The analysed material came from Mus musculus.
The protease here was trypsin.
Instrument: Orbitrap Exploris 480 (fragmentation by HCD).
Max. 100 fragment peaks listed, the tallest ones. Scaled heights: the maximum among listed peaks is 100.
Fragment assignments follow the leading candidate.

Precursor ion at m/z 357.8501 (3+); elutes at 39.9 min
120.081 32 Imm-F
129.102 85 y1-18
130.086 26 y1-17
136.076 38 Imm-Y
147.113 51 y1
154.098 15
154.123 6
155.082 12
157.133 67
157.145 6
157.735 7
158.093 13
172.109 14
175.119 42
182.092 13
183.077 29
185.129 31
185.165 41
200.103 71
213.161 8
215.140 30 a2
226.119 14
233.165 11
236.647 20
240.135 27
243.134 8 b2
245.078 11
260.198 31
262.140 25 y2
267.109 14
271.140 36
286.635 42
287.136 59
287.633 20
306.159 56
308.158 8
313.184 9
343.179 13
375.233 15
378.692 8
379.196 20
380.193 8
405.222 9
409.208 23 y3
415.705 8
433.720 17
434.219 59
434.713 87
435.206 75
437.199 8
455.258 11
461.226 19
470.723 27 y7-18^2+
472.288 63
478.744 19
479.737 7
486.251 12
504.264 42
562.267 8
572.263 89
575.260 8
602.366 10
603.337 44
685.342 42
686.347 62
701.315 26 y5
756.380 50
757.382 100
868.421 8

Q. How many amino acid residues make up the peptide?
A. Residue count: 8.

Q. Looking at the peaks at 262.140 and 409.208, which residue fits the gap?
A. Observed 147.068, residue mass 147.068, matched to phenylalanine (F).

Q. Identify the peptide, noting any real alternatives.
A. LEKEYFDK
Assignment confidence: 99%

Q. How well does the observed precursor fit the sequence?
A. Computed m/z 357.8501, giving 0.0 ppm error.